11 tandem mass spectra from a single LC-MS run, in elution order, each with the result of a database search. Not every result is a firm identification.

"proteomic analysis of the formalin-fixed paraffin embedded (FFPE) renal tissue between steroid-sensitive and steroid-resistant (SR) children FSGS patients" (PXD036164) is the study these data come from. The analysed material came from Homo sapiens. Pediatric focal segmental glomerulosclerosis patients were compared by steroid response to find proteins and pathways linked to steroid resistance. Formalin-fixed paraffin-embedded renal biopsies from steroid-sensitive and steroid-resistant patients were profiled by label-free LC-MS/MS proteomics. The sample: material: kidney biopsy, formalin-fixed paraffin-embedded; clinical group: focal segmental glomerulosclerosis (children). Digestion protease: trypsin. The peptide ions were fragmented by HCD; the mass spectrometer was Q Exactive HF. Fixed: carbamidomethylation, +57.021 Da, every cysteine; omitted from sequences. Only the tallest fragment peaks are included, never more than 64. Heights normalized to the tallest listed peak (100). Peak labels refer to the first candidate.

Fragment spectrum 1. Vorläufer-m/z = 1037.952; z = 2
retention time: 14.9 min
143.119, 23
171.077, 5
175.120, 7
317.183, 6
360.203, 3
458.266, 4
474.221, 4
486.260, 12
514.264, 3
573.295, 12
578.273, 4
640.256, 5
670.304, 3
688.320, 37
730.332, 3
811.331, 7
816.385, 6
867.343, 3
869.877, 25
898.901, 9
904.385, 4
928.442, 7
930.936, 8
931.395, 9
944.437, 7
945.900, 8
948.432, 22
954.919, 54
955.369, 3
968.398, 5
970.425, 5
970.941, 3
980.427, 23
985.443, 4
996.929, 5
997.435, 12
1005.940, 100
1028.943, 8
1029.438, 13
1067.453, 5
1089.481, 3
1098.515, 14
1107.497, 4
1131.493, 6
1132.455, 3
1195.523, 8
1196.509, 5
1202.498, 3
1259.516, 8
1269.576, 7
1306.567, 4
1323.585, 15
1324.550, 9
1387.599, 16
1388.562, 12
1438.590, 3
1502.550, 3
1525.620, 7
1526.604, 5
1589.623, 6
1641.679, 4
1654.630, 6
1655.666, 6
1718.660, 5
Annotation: -
Proposed sequence: unknown

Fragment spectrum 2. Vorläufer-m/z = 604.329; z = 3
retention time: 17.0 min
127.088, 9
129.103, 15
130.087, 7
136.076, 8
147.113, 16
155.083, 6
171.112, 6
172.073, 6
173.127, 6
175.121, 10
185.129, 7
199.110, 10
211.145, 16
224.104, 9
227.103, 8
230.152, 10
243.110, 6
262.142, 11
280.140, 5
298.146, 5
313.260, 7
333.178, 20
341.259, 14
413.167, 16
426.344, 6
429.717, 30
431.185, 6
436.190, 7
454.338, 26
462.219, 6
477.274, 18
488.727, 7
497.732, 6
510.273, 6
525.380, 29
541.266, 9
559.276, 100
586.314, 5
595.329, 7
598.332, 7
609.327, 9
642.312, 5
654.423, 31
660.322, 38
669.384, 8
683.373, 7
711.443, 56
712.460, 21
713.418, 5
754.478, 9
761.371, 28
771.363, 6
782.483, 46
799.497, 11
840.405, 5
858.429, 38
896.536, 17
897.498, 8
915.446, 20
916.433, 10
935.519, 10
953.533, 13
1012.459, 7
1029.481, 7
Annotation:
mz,ion
147.113,y1 +K
262.142,y2 +D
333.178,y3 +A
462.219,y4 +E
559.276,y5 +P
280.140,y5^2+
660.322,y6 +T
761.371,y7 +T
858.429,y8 +P
429.717,y8^2+
915.446,y9 +G
1029.481,y10 +N
341.259,b3 +AK[+28.0313]I
454.338,b4 +I
525.380,b5 +A
654.423,b6 +E
711.443,b7 +G
782.483,b8 +A
896.536,b9 +N
953.533,b10 +G
477.274,b10^2+
129.103,y1-H2O
130.087,y1-NH3
541.266,y5-H2O
642.312,y6-H2O
840.405,y8-H2O
1012.459,y10-NH3
211.145,b2-NH3
935.519,b10-H2O
313.260,a3
426.344,a4
127.088,internal GP-CO
155.083,internal GP
171.112,internal PT-CO
172.073,internal NG
185.129,internal IA
199.110,internal PT
227.103,internal PE
243.110,internal GAN
413.167,internal PEAD
Proposed sequence: AK[+28.0313]IIAEGANGPTTPEADK (probable)
Stretches of unproven order: A1-I3

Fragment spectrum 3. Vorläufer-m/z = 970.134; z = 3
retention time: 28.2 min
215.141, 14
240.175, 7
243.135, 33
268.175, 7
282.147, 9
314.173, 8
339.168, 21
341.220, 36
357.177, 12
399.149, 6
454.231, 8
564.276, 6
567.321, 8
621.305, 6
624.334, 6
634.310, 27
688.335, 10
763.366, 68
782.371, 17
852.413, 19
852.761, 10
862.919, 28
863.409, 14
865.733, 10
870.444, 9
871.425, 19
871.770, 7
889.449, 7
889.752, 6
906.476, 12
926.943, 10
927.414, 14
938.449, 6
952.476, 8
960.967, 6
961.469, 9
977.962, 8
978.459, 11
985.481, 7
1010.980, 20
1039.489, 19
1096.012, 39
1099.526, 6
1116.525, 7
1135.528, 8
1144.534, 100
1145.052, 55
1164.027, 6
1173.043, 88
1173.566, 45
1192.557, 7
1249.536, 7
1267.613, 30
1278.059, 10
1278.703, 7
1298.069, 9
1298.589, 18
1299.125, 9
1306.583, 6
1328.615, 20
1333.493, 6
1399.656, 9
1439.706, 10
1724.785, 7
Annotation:
mz,ion
341.220,y3 +PPK
870.444,y7
985.481,y8 +D
1267.613,y11 +PGQ
634.310,y11^2+
243.135,b2 +LE
314.173,b3 +A
215.141,a2
Proposed sequence: LEAPDADELPK[+14.0157]GEFDPGQDTYQHPPK (unlikely) / LEAPDADELPKGE[+14.0157]FDPGQDTYQHPPK (unlikely) / LEAPDADELPKGEFD[+14.0157]PGQDTYQHPPK (unlikely)

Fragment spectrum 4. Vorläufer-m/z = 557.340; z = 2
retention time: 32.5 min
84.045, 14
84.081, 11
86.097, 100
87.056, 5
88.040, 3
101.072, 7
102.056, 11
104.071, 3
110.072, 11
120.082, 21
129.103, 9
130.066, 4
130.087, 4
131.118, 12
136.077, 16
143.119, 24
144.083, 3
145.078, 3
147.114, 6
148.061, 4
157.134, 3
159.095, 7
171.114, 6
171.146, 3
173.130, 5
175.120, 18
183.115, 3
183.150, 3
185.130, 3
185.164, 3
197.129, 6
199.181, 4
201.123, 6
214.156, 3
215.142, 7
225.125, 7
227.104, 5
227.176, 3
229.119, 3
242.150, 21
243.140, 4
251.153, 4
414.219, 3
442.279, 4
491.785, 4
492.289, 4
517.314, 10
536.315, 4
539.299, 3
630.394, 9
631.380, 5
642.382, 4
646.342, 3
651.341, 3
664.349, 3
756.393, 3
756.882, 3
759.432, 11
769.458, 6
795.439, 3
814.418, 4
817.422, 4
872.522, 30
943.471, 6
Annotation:
mz,ion
175.120,y1 +R
517.314,y4 +SK[+27.9949]V
630.394,y5 +L
759.432,y6 +E
872.522,y7 +L
242.150,b2 +LQ
491.785,y8-H2O^2+
225.125,b2-NH3
214.156,a2
173.130,internal LS-CO
183.115,internal LS-H2O
201.123,internal LS
84.045,E-H2O immonium
86.097,L/I immonium
101.072,Q immonium
102.056,E immonium
492.289,y8-H2O^2+ 13C
Proposed sequence: LQLELSK[+27.9949]VR (probable)
Stretches of unproven order: L1-Q2, S6-V8

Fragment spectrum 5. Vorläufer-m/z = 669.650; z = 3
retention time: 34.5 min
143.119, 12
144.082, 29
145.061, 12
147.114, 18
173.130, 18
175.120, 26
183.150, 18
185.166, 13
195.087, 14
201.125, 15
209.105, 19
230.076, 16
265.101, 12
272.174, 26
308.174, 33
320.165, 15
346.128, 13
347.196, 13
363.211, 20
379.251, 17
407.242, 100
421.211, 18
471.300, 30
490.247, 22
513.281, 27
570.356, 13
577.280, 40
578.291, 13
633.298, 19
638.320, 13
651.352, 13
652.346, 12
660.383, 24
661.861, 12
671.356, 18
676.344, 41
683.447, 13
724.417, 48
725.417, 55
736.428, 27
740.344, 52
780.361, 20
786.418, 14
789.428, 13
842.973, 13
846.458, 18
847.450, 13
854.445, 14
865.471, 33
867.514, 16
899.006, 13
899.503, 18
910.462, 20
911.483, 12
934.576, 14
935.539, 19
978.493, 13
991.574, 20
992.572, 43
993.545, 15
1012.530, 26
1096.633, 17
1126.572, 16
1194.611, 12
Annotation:
mz,ion
175.120,y1 +R
272.174,y2 +P
490.247,y4 +AM[+15.9949]
577.280,y5 +S
740.344,y6 +Y
320.165,b2 +[+27.9949]-YK
421.211,b3 +T
633.298,b5 +PD
780.361,b6 +F
513.281,y5-CH4SO
676.344,y6-CH4SO
789.428,y7-CH4SO
846.458,y8-CH4SO
Proposed sequence: [+27.9949]-YKTPDFESTGLYSAM[+15.9949]PR (possible) / YK[+27.9949]TPDFESTGLYSAM[+15.9949]PR (unlikely)

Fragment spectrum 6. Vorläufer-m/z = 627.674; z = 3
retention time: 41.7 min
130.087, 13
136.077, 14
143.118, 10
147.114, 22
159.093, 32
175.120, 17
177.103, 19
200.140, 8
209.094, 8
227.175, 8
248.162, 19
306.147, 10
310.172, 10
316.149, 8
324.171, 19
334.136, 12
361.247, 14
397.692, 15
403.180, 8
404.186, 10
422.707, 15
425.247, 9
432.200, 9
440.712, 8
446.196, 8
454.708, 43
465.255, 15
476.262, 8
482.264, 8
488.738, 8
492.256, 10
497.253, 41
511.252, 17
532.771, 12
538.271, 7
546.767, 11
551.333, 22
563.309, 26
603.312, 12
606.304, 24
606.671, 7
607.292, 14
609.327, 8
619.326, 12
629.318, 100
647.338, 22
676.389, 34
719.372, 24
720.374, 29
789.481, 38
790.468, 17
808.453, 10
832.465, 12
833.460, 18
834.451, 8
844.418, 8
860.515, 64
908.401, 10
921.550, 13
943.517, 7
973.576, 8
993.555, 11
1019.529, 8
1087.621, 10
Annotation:
mz,ion
147.114,y1 +K
248.162,y2 +T
361.247,y3 +L
476.262,y4 +D
563.309,y5 +S
676.389,y6 +L
789.481,y7 +L
860.515,y8 +A
973.576,y9 +I
1087.621,y10 +N
647.338,b7
324.171,b7^2+
397.692,b8^2+ +M[+15.9949]
908.401,b9 +N
454.708,b9^2+
511.252,b10^2+ +I
546.767,b11^2+ +A
603.312,b12^2+ +L
130.087,y1-NH3
609.327,y11-NH3^2+
209.094,b2-NH3
492.256,b6-H2O
629.318,b7-H2O
446.196,b9-NH3^2+
227.175,internal LL
Proposed sequence: KN[-17.0265]GGLGHM[+15.9949]NIALLSDLTK (likely)

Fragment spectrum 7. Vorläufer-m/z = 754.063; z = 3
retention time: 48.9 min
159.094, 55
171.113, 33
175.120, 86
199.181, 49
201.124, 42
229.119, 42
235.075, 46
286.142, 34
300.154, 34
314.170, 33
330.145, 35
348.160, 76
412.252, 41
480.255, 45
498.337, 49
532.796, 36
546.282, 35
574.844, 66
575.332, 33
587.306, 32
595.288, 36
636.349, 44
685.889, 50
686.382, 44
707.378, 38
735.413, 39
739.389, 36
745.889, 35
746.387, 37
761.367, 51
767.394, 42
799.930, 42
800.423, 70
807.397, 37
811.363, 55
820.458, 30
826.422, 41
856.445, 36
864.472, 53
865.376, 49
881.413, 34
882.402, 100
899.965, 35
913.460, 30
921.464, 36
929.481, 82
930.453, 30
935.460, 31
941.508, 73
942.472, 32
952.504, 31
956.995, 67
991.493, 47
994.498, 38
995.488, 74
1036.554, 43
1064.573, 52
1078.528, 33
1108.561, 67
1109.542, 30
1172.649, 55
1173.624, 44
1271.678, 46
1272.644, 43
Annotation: -
Proposed sequence: none found

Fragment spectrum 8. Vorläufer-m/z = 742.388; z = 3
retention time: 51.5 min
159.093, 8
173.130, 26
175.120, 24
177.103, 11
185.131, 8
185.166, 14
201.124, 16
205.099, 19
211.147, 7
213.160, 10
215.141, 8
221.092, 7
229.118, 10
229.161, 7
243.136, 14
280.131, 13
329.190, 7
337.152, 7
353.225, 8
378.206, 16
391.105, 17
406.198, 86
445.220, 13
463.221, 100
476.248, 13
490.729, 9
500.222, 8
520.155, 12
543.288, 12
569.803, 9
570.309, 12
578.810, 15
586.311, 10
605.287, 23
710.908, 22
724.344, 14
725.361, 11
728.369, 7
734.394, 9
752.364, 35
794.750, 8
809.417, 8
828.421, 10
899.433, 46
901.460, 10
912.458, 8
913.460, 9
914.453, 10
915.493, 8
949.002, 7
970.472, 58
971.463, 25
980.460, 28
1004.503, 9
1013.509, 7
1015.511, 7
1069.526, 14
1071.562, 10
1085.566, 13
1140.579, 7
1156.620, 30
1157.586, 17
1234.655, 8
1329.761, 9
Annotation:
mz,ion
175.120,y1 +R
476.248,y4 +ETA
605.287,y5 +E
752.364,y6 +F
899.433,y7 +F
970.472,y8 +A
1069.526,y9 +V
1140.579,y10 +A
949.002,y17^2+
201.124,b2 +TV
1085.566,b10
543.288,b10^2+
1156.620,b11 +A
578.810,b11^2+
329.190,y3-H2O
1004.503,y18-NH3^2+
569.803,b11-H2O^2+
173.130,a2
570.309,b11-H2O^2+ 13C
Proposed sequence: TVQPK[+28.0313]PDYGAAVAFFEETAR (unlikely)

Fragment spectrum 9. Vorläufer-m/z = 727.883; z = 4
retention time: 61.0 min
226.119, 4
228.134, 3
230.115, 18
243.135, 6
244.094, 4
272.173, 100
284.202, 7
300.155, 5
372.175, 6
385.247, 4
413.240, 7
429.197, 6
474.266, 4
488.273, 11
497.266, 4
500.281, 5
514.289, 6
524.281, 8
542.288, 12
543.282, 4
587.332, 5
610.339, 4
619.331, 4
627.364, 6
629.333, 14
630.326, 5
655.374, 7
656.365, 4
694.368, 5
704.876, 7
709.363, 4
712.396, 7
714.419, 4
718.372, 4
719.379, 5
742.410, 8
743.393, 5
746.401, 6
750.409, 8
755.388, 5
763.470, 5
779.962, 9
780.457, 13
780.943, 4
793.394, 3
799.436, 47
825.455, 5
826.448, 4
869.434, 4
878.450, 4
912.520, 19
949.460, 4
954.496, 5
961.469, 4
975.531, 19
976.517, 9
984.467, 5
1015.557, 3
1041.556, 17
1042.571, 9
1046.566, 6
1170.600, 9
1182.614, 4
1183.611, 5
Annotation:
mz,ion
474.266,y4
750.409,y6 +YL
975.531,y8 +PQ
488.273,y8^2+
1046.566,y9 +A
961.469,b9
Proposed sequence: AGLSLK[+14.0157]DM[+15.9949]DLVEVNEAFAPQYLAVER (unlikely) / AGLSLKD[+14.0157]M[+15.9949]DLVEVNEAFAPQYLAVER (unlikely) / AGLSLKDM[+15.9949]D[+14.0157]LVEVNEAFAPQYLAVER (unlikely)

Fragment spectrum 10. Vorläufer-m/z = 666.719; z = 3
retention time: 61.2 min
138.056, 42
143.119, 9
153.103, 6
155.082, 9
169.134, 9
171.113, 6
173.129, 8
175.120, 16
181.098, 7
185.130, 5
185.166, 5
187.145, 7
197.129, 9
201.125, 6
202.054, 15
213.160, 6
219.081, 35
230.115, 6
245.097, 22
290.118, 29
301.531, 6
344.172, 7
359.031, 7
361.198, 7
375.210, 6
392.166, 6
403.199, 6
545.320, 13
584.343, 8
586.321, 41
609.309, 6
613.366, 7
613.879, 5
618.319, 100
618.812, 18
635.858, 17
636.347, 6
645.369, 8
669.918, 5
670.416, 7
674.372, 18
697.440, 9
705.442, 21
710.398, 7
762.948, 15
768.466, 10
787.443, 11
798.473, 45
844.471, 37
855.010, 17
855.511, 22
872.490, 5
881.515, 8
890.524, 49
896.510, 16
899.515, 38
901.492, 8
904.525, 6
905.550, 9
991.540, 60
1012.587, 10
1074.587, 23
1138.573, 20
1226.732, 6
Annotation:
mz,ion
175.120,y1 +R
361.198,y2 +W
899.515,y7
1012.587,y8 +I
613.366,y10^2+ +GK[+28.0313]
669.918,y11^2+ +L
705.442,y12^2+ +A
762.948,y13^2+ +D
798.473,y14^2+ +A
855.010,y15^2+ +I
890.524,y16^2+ +A
219.081,b2 +AM[+15.9949]
290.118,b3 +A
403.199,b4 +I
344.172,y2-NH3
881.515,y7-H2O
155.082,b2-CH4SO
670.416,y11^2+ 13C
855.511,y15^2+ 13C
Proposed sequence: AM[+15.9949]AIADALGK[+28.0313]IPQTVLWR (probable)
Stretches of unproven order: A1-M2, G9-K10, P12-L16

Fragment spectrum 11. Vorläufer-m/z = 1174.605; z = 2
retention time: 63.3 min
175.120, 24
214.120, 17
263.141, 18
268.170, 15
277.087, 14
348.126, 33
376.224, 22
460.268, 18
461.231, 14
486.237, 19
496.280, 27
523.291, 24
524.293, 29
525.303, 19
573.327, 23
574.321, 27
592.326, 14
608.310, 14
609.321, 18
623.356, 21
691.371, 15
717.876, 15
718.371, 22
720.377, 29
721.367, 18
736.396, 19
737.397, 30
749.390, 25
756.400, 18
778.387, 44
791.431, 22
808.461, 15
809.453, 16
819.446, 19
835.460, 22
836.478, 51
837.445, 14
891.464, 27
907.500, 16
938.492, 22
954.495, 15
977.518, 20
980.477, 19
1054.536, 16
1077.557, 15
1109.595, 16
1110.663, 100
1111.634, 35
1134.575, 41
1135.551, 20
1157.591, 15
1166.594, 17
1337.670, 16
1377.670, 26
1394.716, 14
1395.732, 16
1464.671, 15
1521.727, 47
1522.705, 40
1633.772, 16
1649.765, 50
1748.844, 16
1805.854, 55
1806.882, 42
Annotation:
mz,ion
175.120,y1 +R
721.367,y5
778.387,y6 +G
891.464,y7 +L
1077.557,y8 +W
1134.575,y9 +G
1377.670,y11 +GW
1521.727,y13 +GS
1649.765,y14 +Q
1748.844,y15 +V
1805.854,y16 +G
268.170,b3-H2O
525.303,b6-H2O
809.453,b9-H2O
954.495,b11-NH3
Proposed sequence: LTAASVGVQGSGWGWLGFNK[+27.9949]ER (probable)
Stretches of unproven order: L1-V6, G10-S11, G12-W13, F18-E21